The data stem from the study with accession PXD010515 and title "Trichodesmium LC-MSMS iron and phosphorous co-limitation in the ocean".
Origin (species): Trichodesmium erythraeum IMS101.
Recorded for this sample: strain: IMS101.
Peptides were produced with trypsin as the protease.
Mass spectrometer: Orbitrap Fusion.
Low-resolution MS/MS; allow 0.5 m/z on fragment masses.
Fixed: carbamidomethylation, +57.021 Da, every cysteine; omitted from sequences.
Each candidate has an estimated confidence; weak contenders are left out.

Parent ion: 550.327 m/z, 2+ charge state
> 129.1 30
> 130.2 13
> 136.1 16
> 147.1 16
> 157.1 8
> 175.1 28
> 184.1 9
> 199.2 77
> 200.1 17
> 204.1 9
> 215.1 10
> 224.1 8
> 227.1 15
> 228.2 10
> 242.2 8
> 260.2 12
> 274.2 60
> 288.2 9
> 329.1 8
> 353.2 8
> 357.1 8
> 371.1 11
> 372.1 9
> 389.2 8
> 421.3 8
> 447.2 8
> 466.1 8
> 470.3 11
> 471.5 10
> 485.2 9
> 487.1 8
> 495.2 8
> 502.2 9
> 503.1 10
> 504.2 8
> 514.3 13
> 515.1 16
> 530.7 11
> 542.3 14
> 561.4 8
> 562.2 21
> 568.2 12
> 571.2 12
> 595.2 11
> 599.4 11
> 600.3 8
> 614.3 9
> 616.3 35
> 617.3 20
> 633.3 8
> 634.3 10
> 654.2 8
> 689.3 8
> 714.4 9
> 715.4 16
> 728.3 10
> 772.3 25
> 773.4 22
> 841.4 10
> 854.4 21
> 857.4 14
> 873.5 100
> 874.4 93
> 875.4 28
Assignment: LITGVINDVR, probability 99%
Chemical formula: C48H86N14O15 | Calculated mass: 1098.6397 Da | Matched intensity: 36% | Bond coverage: 8 of 9 | Species: Trichodesmium erythraeum
Peak identities: 873.5: y8, 199.2: a2, 274.2: y2, 616.3: y5, 175.1: y1, 772.3: y7, 715.4: y6, 227.1: b2, 503.1: y4, 485.2: y4-H2O, 157.1: y1-H2O, 389.2: y3